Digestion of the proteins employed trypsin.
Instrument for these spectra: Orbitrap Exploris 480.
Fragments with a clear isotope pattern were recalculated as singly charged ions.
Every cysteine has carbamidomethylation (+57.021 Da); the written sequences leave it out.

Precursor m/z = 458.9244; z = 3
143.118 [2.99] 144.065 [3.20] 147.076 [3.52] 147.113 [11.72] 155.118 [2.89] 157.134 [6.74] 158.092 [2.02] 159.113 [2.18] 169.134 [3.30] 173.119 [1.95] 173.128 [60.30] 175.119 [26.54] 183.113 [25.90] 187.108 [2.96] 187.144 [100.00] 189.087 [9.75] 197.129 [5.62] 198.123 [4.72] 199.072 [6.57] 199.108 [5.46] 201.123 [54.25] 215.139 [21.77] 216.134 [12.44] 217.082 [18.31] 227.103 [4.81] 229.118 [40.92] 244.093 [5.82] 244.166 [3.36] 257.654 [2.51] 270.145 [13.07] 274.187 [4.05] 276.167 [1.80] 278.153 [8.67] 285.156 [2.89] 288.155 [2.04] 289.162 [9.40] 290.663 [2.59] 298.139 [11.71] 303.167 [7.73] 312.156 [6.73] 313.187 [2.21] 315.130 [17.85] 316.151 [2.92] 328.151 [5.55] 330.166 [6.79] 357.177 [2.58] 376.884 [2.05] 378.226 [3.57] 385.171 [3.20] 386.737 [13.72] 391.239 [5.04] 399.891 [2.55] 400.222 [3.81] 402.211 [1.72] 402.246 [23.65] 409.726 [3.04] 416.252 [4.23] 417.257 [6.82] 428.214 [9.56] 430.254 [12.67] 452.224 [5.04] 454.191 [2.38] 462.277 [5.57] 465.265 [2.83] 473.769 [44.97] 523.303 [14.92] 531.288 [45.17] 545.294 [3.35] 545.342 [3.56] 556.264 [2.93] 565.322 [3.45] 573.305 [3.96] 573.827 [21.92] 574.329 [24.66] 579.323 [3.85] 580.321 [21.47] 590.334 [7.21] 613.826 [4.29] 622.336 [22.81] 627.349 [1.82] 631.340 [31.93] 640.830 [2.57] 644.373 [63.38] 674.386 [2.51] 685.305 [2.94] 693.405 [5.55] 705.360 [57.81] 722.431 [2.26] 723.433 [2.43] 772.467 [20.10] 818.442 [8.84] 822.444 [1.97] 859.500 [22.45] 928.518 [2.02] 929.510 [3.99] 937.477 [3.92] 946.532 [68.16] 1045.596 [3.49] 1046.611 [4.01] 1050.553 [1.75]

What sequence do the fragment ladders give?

The precursor appears at m/z 458.9244 with charge 3+; its neutral mass is 1373.751 Da.

y series, C-terminal residue first, counted from water plus a proton (19.018):
y1 175.119: +156.101 = R
y2 289.162: +114.043 = N
y3 402.246: +113.084 = L/I
y4 531.288: +129.042 = E
y5 644.373: +113.085 = L/I
y6 772.467: +128.094 = K
y7 859.500: +87.033 = S
y8 946.532: +87.032 = S
y9 1045.596: +99.064 = V
Spacing between the final y ion and MH+: 329.16 = a stretch that the mass alone does not identify

The b series is read from the N-terminus and starts from a proton (1.007):
b2 229.118: +228.111 = a gap consistent with D + L/I, or E + V, or M + P
b3 330.166: +101.048 = T

So far the sequence reads [228.111 Da]TVSSKLELNR, with masses in place of the unread parts. Each L may be isoleucine.

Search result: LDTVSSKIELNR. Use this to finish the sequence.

Gap 228.111 -> LD (228.111)
The whole peptide comes to 1373.751 Da, against 1373.751 measured.

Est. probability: 99%
Ions assigned: y1-NH3 at 158.092; int. VS-CO at 159.113; y1 at 175.119; int. VS at 187.108; int. DT-CO at 189.087; int. SK-H2O at 198.123; int. DT-H2O at 199.072; a2 at 201.123; int. SK at 216.134; int. DT at 217.082; b2 at 229.118; int. TVS-H2O at 270.145; int. SSK-H2O at 285.156; int. TVS at 288.155; y2 at 289.162; int. DTV-H2O at 298.139; int. SSK at 303.167; b3-H2O at 312.156; int. DTV at 316.151; b3 at 330.166; int. ELN at 357.177; y6-NH3^2+ at 378.226; y6^2+ at 386.737; y3 at 402.246; int. SSKI at 416.252; y7^2+ at 430.254; y8^2+ at 473.769; y9^2+ at 523.303; y4 at 531.288; y10^2+ at 573.827; y10^2+ M+1 at 574.329; y11-H2O^2+ at 622.336; y5-NH3 at 627.349; y11^2+ at 631.340; y5 at 644.373; y6 at 772.467; y7 at 859.500; y8-H2O at 928.518; y8-NH3 at 929.510; y8 at 946.532; y9 at 1045.596